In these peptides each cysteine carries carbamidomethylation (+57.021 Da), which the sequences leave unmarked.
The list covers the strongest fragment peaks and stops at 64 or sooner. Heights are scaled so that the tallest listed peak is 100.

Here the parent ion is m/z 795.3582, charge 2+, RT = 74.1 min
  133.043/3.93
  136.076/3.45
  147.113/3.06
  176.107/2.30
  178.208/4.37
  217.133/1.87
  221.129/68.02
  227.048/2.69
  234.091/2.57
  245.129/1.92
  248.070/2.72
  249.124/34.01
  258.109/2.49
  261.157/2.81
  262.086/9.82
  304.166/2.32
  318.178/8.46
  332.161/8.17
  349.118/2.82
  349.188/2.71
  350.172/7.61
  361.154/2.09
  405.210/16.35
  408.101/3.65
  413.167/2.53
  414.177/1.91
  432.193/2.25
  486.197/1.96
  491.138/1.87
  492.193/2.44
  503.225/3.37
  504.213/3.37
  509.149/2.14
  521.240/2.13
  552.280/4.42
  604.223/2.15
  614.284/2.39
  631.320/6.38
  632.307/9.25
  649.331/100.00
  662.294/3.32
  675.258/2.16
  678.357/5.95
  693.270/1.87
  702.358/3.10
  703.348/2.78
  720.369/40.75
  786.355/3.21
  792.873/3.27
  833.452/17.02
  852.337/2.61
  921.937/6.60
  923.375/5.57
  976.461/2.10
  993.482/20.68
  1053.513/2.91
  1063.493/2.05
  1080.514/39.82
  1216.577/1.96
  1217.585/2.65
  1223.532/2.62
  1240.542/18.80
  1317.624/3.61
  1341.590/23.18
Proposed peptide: TFTCSCLAPFSGNK
ID confidence: near certain
Modified residues: only the fixed ones | Formula: C68H104N18O22S2 | Mass error: +0.3 ppm | Cleavages seen: 12 of 13 | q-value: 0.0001
Peak annotations: 133.043 (immonium C(cam)), 147.113 (y1+), 217.133 (internal PF-CO), 221.129 (a2+), 234.091 (internal TC-CO), 245.129 (internal PF), 248.070 (internal CS), 249.124 (b2+), 261.157 (y2+), 262.086 (internal TC), 318.178 (y3+), 332.161 (b3-H2O+), 349.118 (internal TCS), 350.172 (b3+), 361.154 (internal SCL), 405.210 (y4+), 408.101 (internal CSC), 432.193 (internal SCLA), 492.193 (b4-H2O+), 503.225 (internal PFSGN), 509.149 (internal TCSC), 552.280 (y5+), 631.320 (y6-H2O+), 632.307 (y6-NH3+), 649.331 (y6+), 662.294 (y12-H2O++), 702.358 (y7-H2O+), 703.348 (y7-NH3+), 720.369 (y7+), 786.355 (p-H2O++), 833.452 (y8+), 852.337 (b7-H2O+), 923.375 (b8-H2O+), 976.461 (y9-NH3+), 993.482 (y9+), 1063.493 (y10-NH3+), 1080.514 (y10+), 1240.542 (y11+), 1341.590 (y12+)
Probable second peptide in the scan: TFYEPGEEITYSCKPGYVSR/3 at m/z 795.04, with 678.357 (y6+), 1053.513 (y9+), 1216.577 (y10+), 1317.624 (y11+)

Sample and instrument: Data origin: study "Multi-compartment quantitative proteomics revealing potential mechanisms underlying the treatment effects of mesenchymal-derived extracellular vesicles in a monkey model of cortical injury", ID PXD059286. Sample: Macaca mulatta. Protein cleavage by trypsin. MS2 spectra: HCD, acquired on Orbitrap Fusion Lumos.